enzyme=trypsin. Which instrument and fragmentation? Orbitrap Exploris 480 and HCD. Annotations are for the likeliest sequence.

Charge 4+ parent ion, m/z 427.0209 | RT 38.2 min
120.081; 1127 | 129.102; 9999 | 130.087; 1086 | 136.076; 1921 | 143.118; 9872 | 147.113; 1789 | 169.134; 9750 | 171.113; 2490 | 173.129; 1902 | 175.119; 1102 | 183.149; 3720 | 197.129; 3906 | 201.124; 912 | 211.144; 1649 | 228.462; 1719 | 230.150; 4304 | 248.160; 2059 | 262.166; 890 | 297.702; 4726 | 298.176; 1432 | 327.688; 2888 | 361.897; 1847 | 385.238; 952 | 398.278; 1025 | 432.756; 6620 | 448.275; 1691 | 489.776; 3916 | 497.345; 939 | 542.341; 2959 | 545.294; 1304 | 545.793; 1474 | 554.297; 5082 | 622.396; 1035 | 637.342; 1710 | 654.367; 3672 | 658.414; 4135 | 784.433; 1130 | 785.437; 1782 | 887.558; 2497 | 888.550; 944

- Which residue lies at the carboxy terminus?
  K = lysine.

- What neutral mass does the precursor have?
  M = (m/z − 1.00728) × 4 = 1704.054 Da.

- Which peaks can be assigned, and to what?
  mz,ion
129.10,y1-H2O
130.09,y1-NH3
147.11,y1
169.13,a2
197.13,b2
230.15,y2-H2O
248.16,y2
262.17,b5²⁺
298.18,b3
361.90,y10³⁺
448.28,y4
542.34,y10²⁺
622.40,b6
658.41,y6
887.56,y8

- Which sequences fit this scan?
  PVTKPVPVTKPITVTK
Chance of being right: 99%

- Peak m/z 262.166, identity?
  At m/z 262.166: b5²⁺, corresponding to the first 5 residues (PVTKP), charge 2+.

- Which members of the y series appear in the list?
  y1, y2, y4, y6, y8 and y10.

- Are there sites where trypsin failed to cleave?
  None.